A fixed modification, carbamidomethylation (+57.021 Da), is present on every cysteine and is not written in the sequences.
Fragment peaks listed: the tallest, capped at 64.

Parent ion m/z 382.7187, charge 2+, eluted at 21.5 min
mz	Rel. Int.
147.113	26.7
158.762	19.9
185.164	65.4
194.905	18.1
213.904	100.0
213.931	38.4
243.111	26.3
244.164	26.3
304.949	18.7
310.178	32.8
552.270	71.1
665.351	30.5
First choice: VLGANYK, probability 0.99
Theoretical neutral mass: 763.4228 Da
Cleavages seen: 4 of 6
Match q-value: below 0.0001
Precursor neutral mass: 763.423 Da
Interpreted peaks:
552.270 y5
185.164 a2
310.178 y2
665.351 y6
147.113 y1
243.111 internal GAN

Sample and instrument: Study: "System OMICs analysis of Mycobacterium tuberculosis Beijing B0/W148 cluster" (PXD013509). Species sampled: Mycobacterium tuberculosis. Sample conditions: material: cells; medium: Middlebrook 7H9 with OADC; extract: whole-cell lysate, in-gel trypsin digest. Protease used: trypsin. Instrument = Q Exactive.